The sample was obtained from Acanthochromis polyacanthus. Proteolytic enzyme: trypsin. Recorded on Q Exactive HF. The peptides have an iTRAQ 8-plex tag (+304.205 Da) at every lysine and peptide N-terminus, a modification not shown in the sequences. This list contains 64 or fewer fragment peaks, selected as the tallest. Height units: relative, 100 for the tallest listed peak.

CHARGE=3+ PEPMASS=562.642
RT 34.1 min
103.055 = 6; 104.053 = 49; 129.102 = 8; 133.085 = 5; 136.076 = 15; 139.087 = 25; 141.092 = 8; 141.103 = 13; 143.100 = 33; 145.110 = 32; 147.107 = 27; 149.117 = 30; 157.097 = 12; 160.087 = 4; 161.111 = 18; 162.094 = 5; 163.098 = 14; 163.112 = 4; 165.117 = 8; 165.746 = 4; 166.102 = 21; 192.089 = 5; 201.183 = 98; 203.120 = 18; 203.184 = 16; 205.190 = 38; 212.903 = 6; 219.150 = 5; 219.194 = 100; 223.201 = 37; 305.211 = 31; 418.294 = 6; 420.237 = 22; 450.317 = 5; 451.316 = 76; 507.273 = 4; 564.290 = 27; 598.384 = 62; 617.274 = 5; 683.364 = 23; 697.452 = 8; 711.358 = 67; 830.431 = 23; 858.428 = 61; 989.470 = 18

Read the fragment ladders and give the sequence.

Precursor m/z 562.642 at 3+ works out to 1684.904 Da neutral mass.

y ladder (C-terminus first), start = water + proton (19.018):
y1 451.316: +432.298 = K(+304.21)
y2 598.384: +147.068 = F
y3 697.452: +99.068 = V
Remainder from the last y ion to MH+: 988.46 = a gap, not read here

b-ion series, N-terminus onward, starting at 1.007 (a proton):
b1 420.237: +419.230 = D with the terminal +304.21
b2 507.273: +87.036 = S
b3 564.290: +57.017 = G
b4 711.358: +147.068 = F
b5 858.428: +147.070 = F
b6 989.470: +131.042 = M
From the last b ion to the whole peptide (MH+, less water): 678.43 = a gap, not read here

The spectrum matches DSGFFMVFK, whose calculated mass is 1684.911 Da.

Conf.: very strong
Peak assignments:
104.053 → imm(M)
305.211 → whole tag
420.237 → b1
451.316 → y1
507.273 → b2
564.290 → b3
598.384 → y2
683.364 → a4
697.452 → y3
711.358 → b4
830.431 → a5
858.428 → b5
989.470 → b6